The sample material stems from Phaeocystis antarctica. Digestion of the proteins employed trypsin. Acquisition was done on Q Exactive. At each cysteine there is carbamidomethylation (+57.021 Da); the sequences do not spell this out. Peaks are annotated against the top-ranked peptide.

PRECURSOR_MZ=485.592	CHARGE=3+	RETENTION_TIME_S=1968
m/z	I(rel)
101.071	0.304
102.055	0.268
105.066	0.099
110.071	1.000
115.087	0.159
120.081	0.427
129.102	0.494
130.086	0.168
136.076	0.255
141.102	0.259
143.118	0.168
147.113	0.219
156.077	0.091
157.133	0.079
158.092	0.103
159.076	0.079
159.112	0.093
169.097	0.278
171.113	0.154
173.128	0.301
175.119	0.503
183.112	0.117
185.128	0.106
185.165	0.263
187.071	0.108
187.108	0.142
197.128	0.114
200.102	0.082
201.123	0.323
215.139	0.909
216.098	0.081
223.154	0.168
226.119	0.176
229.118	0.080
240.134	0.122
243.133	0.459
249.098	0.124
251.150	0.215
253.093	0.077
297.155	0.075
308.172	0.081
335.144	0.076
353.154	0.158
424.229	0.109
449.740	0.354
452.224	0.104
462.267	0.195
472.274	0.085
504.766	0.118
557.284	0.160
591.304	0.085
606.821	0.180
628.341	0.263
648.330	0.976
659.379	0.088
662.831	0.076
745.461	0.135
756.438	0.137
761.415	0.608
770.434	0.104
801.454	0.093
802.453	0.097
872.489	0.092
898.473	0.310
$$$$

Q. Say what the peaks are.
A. 175.119 y1; 462.267 y4; 591.304 y5; 648.330 y6; 761.415 y7; 898.473 y8; 449.740 y8++; 606.821 y11++; 243.133 b2; 158.092 y1-NH3; 504.766 y9-H2O++; 662.831 y12-NH3++; 215.139 a2; 143.118 internal-LG-CO; 159.076 internal-GE-CO; 159.112 internal-VS-CO; 169.097 internal-VS-H2O; 171.113 internal-LG; 173.128 internal-TV-CO; 183.112 internal-TV-H2O; 187.071 internal-GE; 187.108 internal-VS; 201.123 internal-TV; 216.098 internal-SQ; 223.154 internal-HL-CO; 229.118 internal-EV; 251.150 internal-HL; 308.172 internal-HLG; 335.144 internal-SQH-H2O; 353.154 internal-SQH; 452.224 internal-VSQH; 101.071 immonium Q; 102.055 immonium E; 110.071 immonium H

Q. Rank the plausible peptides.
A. LEVSQHLGESTVR (confidence 0.99)

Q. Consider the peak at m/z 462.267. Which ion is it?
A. m/z 462.267 is assigned as y4, that is, the last 4 residues (STVR), charge 1+.

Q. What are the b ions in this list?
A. b2.

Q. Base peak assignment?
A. m/z 110.071: immonium H, the immonium ion of histidine.

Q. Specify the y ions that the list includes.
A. y1, y4, y5, y6, y7, y8 and y11.